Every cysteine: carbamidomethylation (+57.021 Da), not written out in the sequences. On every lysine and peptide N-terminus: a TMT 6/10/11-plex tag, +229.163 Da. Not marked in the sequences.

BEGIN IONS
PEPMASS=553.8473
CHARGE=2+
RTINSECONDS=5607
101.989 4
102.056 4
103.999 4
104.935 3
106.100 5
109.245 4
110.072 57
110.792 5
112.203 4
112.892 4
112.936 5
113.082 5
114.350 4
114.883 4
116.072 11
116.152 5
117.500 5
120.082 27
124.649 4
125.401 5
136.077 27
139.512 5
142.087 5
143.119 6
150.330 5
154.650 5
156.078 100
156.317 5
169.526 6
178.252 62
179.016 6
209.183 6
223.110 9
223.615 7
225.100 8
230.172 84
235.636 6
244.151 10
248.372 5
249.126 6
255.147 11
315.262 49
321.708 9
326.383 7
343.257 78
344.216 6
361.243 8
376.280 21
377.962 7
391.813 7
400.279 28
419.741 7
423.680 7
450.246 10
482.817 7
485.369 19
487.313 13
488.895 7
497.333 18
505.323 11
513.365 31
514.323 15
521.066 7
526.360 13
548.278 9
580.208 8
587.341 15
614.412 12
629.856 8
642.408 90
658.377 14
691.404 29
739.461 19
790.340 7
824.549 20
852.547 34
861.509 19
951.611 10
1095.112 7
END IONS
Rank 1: LGIEPLVH
Assignment confidence: 99%
Modifications: only the fixed ones
Chemical formula: C49[13C]4H88N11[15N]O13
Theoretical neutral mass: 1105.6698 Da
Mass error: +9.2 ppm
Bond coverage: 7 of 7
From protein: Methylenetetrahydrofolate reductase (Dhaf_0077, B8FY41)
Protein positions: 75-82
Species: Desulfitobacterium hafniense
Observed mass: 1105.680 Da
Cleavage: one end was not made by the enzyme
Residues whose order the peaks leave open: none
Assigned peaks: {"156.08": "y(1)", "642.41": "b(4)", "230.17": "whole tag", "343.26": "b(1)", "110.07": "immonium H", "315.26": "a(1)", "852.55": "b(6)", "513.37": "b(3)", "400.28": "b(2)", "824.55": "a(6)", "739.46": "b(5)", "485.37": "a(3)", "614.41": "a(4)", "255.15": "y(2)", "951.61": "b(7)", "102.06": "immonium E"}

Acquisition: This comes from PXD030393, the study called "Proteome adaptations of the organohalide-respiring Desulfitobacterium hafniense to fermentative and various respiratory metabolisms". Taxon: Desulfitobacterium hafniense DCB-2. Conditions of this sample: strain: DCB-2; material: cells; extract: OFF-Gel peptide fraction; fraction: 04. Proteolysis was carried out with trypsin. Instrument: Orbitrap Fusion Lumos (fragmentation by HCD).